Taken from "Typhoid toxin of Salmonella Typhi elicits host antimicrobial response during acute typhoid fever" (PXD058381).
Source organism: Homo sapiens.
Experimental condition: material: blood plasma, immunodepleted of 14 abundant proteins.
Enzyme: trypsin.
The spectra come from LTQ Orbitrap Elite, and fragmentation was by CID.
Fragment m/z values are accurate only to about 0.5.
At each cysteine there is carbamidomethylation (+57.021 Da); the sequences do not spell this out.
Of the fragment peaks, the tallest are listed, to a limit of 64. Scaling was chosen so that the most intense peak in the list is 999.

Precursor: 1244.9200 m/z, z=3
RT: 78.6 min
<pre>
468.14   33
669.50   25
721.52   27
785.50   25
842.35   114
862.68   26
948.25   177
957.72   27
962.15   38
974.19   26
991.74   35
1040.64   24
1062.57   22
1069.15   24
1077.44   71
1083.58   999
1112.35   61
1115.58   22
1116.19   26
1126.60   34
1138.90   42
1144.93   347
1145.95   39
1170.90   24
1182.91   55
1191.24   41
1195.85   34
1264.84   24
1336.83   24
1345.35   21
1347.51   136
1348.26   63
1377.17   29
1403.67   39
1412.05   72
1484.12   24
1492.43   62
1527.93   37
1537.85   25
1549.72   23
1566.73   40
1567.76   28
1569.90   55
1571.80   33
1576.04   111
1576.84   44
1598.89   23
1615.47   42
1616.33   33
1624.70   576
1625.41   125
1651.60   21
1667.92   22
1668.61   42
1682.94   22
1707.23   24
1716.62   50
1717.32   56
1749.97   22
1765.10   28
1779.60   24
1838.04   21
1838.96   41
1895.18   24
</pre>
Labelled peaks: 1569.90 y13, 785.50 y13^2, 1682.94 y14, 842.35 y14^2, 948.25 y16^2, 1347.51 y23^2, 1576.04 y27^2, 1624.70 y28^2, 1083.58 y28^3, 1667.92 y29^2, 1144.93 y30^3, 468.14 b4-17
Interpretation: WNPSPPACEPNSCINLPDIPHASWETYPRPTK via the M+1 peak (very low); WNPSPPACEPNSCIN(deam)LPDIPHASWETYPRPTK (very low); WNPSPPACEPN(deam)SCINLPDIPHASWETYPRPTK (very low)